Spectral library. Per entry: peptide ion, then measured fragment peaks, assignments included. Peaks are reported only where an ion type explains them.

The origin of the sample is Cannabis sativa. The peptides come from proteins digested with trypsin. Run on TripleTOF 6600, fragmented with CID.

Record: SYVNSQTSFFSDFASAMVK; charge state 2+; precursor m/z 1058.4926
120.083, 39 <immonium F>
130.086, 13 <y1-NH3>
136.075, 13 <immonium Y>
223.105, 100 <a2>
246.181, 17 <y2>
251.102, 87 <b2>
301.153, 22 <int. VNS>
350.176, 22 <b3>
377.227, 22 <y3>
448.268, 13 <y4>
497.208, 13 <int. FFSD>
535.291, 35 <y5>
606.329, 30 <y6>
753.406, 26 <y7>
1102.537, 17 <y10>
1103.538, 17 <y10 isotope>
1249.603, 39 <y11>
1336.600, 26 <y12>
1437.650, 43 <y13>
How sure: 0.99

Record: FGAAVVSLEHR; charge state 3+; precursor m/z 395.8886
120.081, 100 <immonium F>
175.118, 13 <y1>
276.139, 4 <b3>
299.173, 18 <int. GAAV>
312.183, 20 <y2>
418.248, 9 <a5>
420.244, 7 <y7++>
446.244, 4 <b5>
519.783, 9 <y10++>
520.289, 9 <y10++ isotope>
554.298, 7 <y4>
641.336, 69 <y5>
740.395, 20 <y6>
839.485, 18 <y7>
How sure: 0.99

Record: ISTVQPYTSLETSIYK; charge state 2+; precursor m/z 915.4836
102.055, 40 <immonium E>
136.075, 60 <immonium Y>
173.132, 40 <a2>
201.125, 60 <b2>
284.157, 80 <b3-H2O>
302.167, 60 <b3>
310.179, 100 <y2>
510.286, 100 <y4>
529.297, 60 <b5>
706.354, 40 <y12-H2O++>
740.397, 40 <y6>
940.504, 80 <y8>
1041.548, 40 <y9>
1301.671, 80 <y11>
1412.730, 60 <y12-NH3>
1429.750, 40 <y12>
How sure: 0.99

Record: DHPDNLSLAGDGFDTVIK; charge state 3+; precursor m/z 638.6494
101.071, 2 <int. AG-CO>
110.074, 2 <immonium H>
120.082, 5 <immonium F>
129.064, 4 <int. AG>
129.102, 4 <y1-H2O>
130.085, 4 <y1-NH3>
147.113, 9 <y1>
173.055, 2 <int. GD>
173.127, 4 <int. LS-CO>
185.129, 3 <int. LA>
201.122, 4 <int. LS>
217.083, 2 <int. DT>
225.097, 3 <a2>
242.151, 2 <int. LAG>
244.092, 2 <int. AGD>
253.095, 13 <b2>
260.200, 8 <y2>
301.116, 2 <int. AGDG>
320.124, 2 <int. DGF>
327.130, 8 <int. PDN>
359.269, 4 <y3>
381.167, 13 <b7-H2O++>
390.167, 4 <b7++>
437.709, 4 <b8-H2O++>
440.212, 5 <int. PDNL>
460.316, 8 <y4>
465.168, 3 <b4>
482.233, 3 <b9++>
502.231, 4 <b10-NH3++>
575.343, 12 <y5>
579.216, 32 <b5>
664.300, 4 <a6>
674.281, 8 <b6-H2O>
692.300, 39 <b6>
722.401, 3 <y6>
761.318, 91 <b7-H2O>
779.335, 59 <b7>
779.424, 30 <y7>
864.415, 3 <a8>
874.392, 22 <b8-H2O>
875.379, 2 <b8-NH3>
875.406, 3 <b17-H2O++>
892.414, 23 <b8>
894.451, 24 <y8>
933.457, 4 <y9-H2O>
951.477, 100 <y9>
963.435, 2 <b9>
1022.514, 44 <y10>
1135.608, 8 <y11>
1192.513, 2 <b12>
1222.624, 3 <y12>
How sure: 0.99